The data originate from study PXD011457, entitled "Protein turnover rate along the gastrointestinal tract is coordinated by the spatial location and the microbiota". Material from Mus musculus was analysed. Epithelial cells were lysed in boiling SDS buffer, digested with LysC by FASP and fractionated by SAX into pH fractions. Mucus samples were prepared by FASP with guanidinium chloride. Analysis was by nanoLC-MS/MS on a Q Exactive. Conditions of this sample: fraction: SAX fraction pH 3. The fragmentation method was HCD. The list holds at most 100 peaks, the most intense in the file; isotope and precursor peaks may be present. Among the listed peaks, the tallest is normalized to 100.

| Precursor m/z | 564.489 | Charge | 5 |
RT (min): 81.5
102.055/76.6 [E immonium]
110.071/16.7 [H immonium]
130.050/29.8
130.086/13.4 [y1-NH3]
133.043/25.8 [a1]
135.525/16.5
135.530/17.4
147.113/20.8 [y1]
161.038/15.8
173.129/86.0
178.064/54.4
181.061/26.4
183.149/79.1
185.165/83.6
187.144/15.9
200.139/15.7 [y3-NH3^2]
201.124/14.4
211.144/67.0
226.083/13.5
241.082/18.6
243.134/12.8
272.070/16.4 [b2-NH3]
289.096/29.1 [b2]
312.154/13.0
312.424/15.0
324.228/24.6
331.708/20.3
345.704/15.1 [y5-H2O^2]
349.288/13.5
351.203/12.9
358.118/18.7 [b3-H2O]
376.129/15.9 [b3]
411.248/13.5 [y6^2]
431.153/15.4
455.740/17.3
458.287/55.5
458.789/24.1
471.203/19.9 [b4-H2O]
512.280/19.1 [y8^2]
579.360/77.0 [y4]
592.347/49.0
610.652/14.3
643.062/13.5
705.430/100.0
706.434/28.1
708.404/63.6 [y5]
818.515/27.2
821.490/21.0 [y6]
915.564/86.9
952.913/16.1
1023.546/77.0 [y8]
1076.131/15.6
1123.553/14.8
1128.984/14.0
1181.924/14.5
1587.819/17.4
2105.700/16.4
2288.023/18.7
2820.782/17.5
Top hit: C[Carbamidomethyl]QSLEENNLSLRHTLSDLEYRLK
How sure: fairly confident, 90%
Elemental formula: C119H196N36O41S
Theoretical neutral mass: 2817.4079 Da
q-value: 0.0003
Precursor neutral mass: 2817.409 Da
Stretches of unproven order: C1-Q2, L4-L15, S16-D17, Y20-L22